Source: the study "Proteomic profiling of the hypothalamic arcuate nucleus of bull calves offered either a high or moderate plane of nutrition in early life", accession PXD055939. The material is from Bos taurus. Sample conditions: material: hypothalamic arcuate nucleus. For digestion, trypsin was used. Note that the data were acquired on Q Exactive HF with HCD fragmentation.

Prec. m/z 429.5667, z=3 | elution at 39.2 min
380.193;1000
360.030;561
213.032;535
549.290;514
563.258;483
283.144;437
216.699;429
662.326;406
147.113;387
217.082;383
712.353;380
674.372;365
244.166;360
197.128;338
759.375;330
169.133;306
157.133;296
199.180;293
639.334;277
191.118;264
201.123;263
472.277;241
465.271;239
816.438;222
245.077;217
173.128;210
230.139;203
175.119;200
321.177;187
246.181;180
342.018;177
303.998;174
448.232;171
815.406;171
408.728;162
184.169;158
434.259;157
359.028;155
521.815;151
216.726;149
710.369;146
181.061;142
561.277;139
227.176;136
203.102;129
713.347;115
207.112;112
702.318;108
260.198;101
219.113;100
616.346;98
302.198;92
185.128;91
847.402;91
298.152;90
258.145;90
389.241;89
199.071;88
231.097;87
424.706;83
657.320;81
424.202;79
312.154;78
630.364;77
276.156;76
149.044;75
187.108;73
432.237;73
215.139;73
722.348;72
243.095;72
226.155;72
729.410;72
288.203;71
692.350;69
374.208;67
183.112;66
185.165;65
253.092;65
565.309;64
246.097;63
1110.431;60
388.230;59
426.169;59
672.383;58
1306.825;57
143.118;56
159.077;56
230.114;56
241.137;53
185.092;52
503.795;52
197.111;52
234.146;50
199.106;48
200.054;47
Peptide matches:
* DELLSEKPEVK (0.99)
Molecular formula: C56H95N13O21; Precursor mass error: +1.3 ppm; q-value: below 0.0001; Taxon: Bos taurus
Interpreted peaks:
147.113: y1
217.082: a2
245.077: b2
246.181: y2
408.728: y7++
448.232: b8-NH3++
465.271: y8++
472.277: y4
521.815: y9++
729.410: y6
815.406: b7
816.438: y7